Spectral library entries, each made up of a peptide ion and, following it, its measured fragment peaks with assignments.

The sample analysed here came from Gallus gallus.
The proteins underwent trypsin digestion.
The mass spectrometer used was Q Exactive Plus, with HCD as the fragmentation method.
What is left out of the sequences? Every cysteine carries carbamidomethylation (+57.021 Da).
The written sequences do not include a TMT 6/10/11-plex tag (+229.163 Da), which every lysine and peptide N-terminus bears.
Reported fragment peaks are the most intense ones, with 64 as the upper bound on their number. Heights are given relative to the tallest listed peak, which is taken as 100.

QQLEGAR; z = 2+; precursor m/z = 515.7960
101.071=11 = Imm-Q | 102.055=7 = Imm-E | 112.087=18 = Imm-R-17 | 112.112=5 | 113.071=5 |
115.087=10 | 116.071=12 | 154.061=8 | 157.108=5 = y1-18 | 158.092=18 = y1-17 |
169.133=6 | 175.119=72 = y1 | 188.160=8 | 227.102=4 | 230.170=41 = cleaved tag |
240.097=5 | 247.197=4 | 252.097=4 | 268.140=12 | 269.124=14 |
277.678=4 | 286.150=24 = y3-17 | 303.177=100 = y3 | 330.232=14 = a1 | 358.228=22 = b1 |
375.253=7 | 380.156=14 | 397.184=4 | 398.165=4 | 450.781=17 |
451.282=66 | 458.291=8 = a2 | 466.196=5 | 482.775=6 | 483.279=40 |
485.282=5 | 486.287=70 = b2 | 506.794=4 = prec-18^2 | 507.281=13 = prec-17^2 | 545.304=8 = y5 |
554.353=5 | 571.371=14 = a3 | 582.342=5 = b3-17 | 598.371=4 | 599.370=49 = b3 |
673.364=18 = y6 | 700.416=20 = a4 | 711.386=4 = b4-17 | 727.410=6 | 728.413=84 = b4 |
743.427=4 | 744.428=6 | 745.435=8 | 801.426=16 | 808.415=5 |
809.419=6 | 828.463=7 | 834.329=5 | 855.429=8 | 856.454=17 |
858.438=5 | 872.456=43 | 873.458=80 | 902.463=4
Conf.: probable, 95%

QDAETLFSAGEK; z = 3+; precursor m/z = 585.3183
102.055=7 = Imm-E | 103.054=6 | 120.081=100 = Imm-F | 136.075=6 | 141.065=3 = int(SA-18) |
159.077=7 = int(SA) | 162.091=2 | 187.071=2 = int(DA) | 187.144=4 | 195.076=4 |
207.113=6 = int(FS-28) | 213.086=4 | 217.097=12 = int(FS-18) | 230.170=25 = cleaved tag | 233.165=3 |
235.107=6 = int(FS) | 244.156=4 = y2-18^2 | 272.649=3 | 288.133=2 | 330.180=3 |
358.227=6 = b1 | 364.691=3 | 375.271=3 | 376.228=3 | 376.275=52 = y1 |
378.689=16 | 387.696=7 | 421.234=5 | 435.230=6 | 457.295=3 |
473.255=22 = b2 | 476.307=3 | 487.308=4 = y2-18 | 505.318=23 = y2 | 529.352=3 |
544.289=21 = b3 | 557.360=2 | 561.344=6 | 562.339=93 = y3 | 562.414=2 |
633.375=33 = y4 | 645.338=4 = a4 | 672.329=2 | 673.334=43 = b4 | 676.378=5 |
692.412=4 | 720.408=40 = y5 | 730.358=11 | 746.383=9 = a5 | 752.382=6 |
756.371=55 = b5-18 | 773.380=3 | 774.382=84 = b5 | 774.528=3 | 815.434=2 |
843.438=3 | 859.469=10 = a6 | 867.472=13 = y6 | 869.453=14 = b6-18 | 887.468=38 = b6 |
969.532=2 | 980.497=3 | 1034.529=3 = b7 | 1103.541=4
Conf.: secure, 99%

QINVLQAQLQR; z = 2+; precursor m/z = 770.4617
101.071=15 = Imm-Q | 110.071=9 | 112.087=6 = Imm-R-17 | 116.071=5 | 120.081=7 |
136.076=7 | 153.646=6 | 173.150=8 | 175.118=43 = y1 | 175.156=9 |
188.160=8 | 200.103=8 = int(QA) | 226.118=6 | 229.167=6 | 230.170=100 = cleaved tag |
242.149=15 = int(LQ) | 247.195=6 | 248.180=11 | 268.140=6 | 269.125=6 |
286.150=15 = y2-17 | 301.241=6 | 303.178=10 = y2 | 327.203=6 = int(INV) | 329.237=8 |
330.234=39 = a1 | 342.717=5 | 357.225=8 | 358.228=91 = b1 | 376.274=14 |
399.255=10 | 416.260=6 = y3 | 443.315=15 = a2 | 463.289=10 | 471.312=35 = b2 |
498.806=9 | 544.320=6 = y4 | 585.355=41 = b3 | 586.346=6 | 615.358=10 = y5 |
656.426=16 = a4 | 684.423=53 = b4 | 706.440=5 | 743.415=16 = y6 | 761.455=6 = prec-18^2 |
761.949=58 = prec-17^2 | 797.506=37 = b5 | 856.497=32 = y7 | 925.563=28 = b6 | 955.564=15 = y8 |
991.524=9 | 996.602=21 = b7 | 1052.587=6 = y9-17 | 1069.609=51 = y9 | 1080.584=6 |
1124.661=22 = b8 | 1182.692=60 = y10 | 1237.740=6 = b9 | 1310.749=25 | 1365.788=15 |
1366.771=8 | 1381.795=39 | 1382.790=83 | 1384.798=72
Conf.: secure, 99%

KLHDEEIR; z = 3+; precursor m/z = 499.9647
110.072=9 = Imm-H | 112.087=9 = Imm-R-17 | 115.087=5 | 116.071=6 | 156.112=4 |
156.123=5 | 157.132=7 | 158.092=15 = y1-17 | 158.127=4 | 159.133=6 |
175.119=66 = y1 | 176.159=5 | 230.170=26 = cleaved tag | 253.092=4 = int(HD) | 271.175=8 = y2-17 |
280.219=20 | 288.169=4 | 288.202=100 = y2 | 294.218=13 = b1^2 | 318.204=5 |
336.761=17 | 350.759=12 = b2^2 | 351.888=4 | 361.219=6 | 374.120=4 = int(DEE) |
399.690=5 = y6^2 | 404.231=7 | 405.290=21 | 417.243=8 = y3 | 419.289=21 = b3^2 |
427.801=5 | 429.299=5 | 430.301=6 | 440.808=5 | 476.304=8 |
476.801=75 = b4^2 | 493.960=5 = prec-18^3 | 527.336=11 | 528.278=3 = y4-18 | 540.823=5 |
541.323=44 = b5^2 | 546.288=34 = y4 | 587.427=7 = b1 | 591.846=35 | 605.341=9 |
605.844=90 = b6^2 | 634.863=10 | 648.389=6 | 661.313=14 = y5 | 661.865=8 |
662.380=18 = b7^2 | 670.379=31 | 670.879=92 | 795.468=7 | 797.475=7 |
798.367=13 = y6 | 911.458=13 = y7 | 1025.553=4 | 1053.552=7 | 1055.562=4 |
1166.611=3 | 1181.614=7 | 1183.625=17 | 1187.638=8
Conf.: secure, 99%

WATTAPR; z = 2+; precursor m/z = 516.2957
101.071=7 | 102.055=11 | 110.071=28 | 112.087=10 = Imm-R-17 | 115.087=10 |
116.070=8 | 120.081=11 | 136.075=13 | 140.081=10 | 158.092=14 = y1-17 |
175.119=41 = y1 | 175.155=8 | 188.160=8 | 230.170=100 = cleaved tag | 248.180=18 |
255.144=41 = y2-17 | 270.848=5 | 272.171=12 = y2 | 301.206=9 | 323.194=6 |
326.183=5 = y3-17 | 331.215=5 | 333.188=11 | 344.213=13 | 351.238=5 |
359.210=8 | 376.275=43 | 388.251=6 = a1 | 401.269=5 | 416.247=12 = b1 |
419.767=10 | 429.264=42 | 462.232=8 | 477.320=7 | 484.288=6 |
487.285=9 = b2 | 489.355=7 | 491.302=22 | 494.281=22 | 507.287=8 = prec-18^2 |
514.355=8 | 522.274=5 | 539.338=8 | 542.349=32 | 579.297=8 |
588.335=9 = b3 | 591.266=5 | 616.340=17 = y6 | 635.380=9 | 635.705=6 |
641.412=6 | 648.316=6 | 671.366=11 = b4-18 | 689.383=16 = b4 | 698.444=14 |
699.434=6 | 705.312=7 | 742.400=7 = b5-18 | 760.419=19 = b5 | 776.355=7 |
802.417=9 | 873.458=26 | 874.457=44 | 904.402=10
Conf.: secure, 99%